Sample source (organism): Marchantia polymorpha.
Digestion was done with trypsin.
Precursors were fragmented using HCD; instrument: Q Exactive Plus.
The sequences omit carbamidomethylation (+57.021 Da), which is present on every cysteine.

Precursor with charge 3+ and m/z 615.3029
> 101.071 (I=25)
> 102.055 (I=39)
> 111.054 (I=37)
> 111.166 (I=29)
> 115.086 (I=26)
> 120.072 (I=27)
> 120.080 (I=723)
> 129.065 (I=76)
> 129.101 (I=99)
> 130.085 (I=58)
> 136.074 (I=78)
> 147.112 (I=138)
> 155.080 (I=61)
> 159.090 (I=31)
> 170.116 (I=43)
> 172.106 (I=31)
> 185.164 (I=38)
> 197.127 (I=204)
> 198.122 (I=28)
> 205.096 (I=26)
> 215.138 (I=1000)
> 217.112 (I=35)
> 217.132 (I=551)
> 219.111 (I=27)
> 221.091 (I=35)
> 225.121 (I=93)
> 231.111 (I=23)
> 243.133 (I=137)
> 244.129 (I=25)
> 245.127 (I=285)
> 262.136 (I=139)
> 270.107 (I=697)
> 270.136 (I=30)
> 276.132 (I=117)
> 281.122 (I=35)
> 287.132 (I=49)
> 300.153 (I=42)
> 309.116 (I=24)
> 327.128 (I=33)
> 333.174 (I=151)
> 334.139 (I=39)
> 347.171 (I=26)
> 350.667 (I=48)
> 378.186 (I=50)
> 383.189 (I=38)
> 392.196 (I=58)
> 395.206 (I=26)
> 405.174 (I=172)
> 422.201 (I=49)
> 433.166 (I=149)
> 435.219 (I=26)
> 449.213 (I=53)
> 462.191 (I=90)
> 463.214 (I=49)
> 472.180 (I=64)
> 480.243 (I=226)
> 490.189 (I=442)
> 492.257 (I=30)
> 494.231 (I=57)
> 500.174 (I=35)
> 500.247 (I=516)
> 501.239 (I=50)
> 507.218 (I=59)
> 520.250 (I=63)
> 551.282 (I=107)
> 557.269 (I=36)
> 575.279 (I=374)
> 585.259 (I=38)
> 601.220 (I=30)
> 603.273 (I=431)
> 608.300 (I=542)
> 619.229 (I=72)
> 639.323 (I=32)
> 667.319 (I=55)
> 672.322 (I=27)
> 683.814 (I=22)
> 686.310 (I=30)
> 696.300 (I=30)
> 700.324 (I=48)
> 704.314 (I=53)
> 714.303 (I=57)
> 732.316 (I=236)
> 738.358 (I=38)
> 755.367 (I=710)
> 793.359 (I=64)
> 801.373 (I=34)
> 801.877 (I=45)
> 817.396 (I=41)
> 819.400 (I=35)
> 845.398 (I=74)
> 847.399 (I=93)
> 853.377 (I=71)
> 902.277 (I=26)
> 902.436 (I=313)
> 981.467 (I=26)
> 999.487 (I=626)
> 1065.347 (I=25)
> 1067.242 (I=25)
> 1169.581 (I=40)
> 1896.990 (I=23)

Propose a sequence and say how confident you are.
EIPGDYGLPFFGAFADK (very strong, 99%)

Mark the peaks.
a2 215.138
imm. F 120.080
y7 755.367
int. PGD 270.107
y9 999.487
int. PF-CO 217.132
y6 608.300
y9^2 500.247
int. PGDYG 490.189
int. PGDYGL 603.273
y8 902.436
int. PF 245.127
b7 732.316
y4 480.243
int. AFAD 405.174
y3 333.174
int. PGDY 433.166
y2 262.136
y1 147.112
b2 243.133
int. FGA 276.132
y5 551.282
y1-H2O 129.101
b2-H2O 225.121
imm. Y 136.074
int. GA 129.065
b8 845.398
int. PFFGA 520.250
int. PG 155.080
int. PFF 392.196
y1-NH3 130.085
b7-H2O 714.303
int. PFFGAF 667.319
int. PFFG 449.213
y7^2 378.186
y4-NH3 463.214
y15^2 M+1 801.877
y11 1169.581
int. FAD 334.139
a1 102.055
int. IPGD 383.189
int. YG 221.091
y15^2 801.373
int. AF 219.111
y9-H2O 981.467
int. GAFA 347.171
int. FG 205.096
int. GA-CO 101.071
y2-H2O 244.129

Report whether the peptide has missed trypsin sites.
None were missed.

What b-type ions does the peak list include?
b2, b7 and b8.

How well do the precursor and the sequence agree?
The calculated m/z comes out at 615.3016, for an error of +2.2 ppm.